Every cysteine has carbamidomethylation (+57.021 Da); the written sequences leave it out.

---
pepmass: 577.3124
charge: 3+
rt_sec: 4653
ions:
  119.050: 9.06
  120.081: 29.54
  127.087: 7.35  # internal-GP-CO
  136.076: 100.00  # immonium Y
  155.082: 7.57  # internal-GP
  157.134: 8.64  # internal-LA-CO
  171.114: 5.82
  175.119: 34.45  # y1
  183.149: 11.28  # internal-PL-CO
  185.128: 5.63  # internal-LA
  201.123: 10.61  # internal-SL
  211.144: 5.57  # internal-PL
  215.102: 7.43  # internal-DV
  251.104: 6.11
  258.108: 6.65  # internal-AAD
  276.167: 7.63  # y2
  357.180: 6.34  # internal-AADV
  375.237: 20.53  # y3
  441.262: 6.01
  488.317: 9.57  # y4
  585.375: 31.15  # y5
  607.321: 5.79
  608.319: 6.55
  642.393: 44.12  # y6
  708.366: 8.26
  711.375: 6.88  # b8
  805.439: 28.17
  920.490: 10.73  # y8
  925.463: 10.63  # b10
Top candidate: VGPSLAADVDYGPLVTR
ID confidence: 90%
PTMs: none; Error: +6.2 ppm; Explained intensity: 77%; Bonds covered: 9 of 16

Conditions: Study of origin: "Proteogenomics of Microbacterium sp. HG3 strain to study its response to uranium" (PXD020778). The sample was obtained from Microbacterium sp. The sample: strain: HG3. Cleavage enzyme: trypsin. Spectra from Q Exactive HF.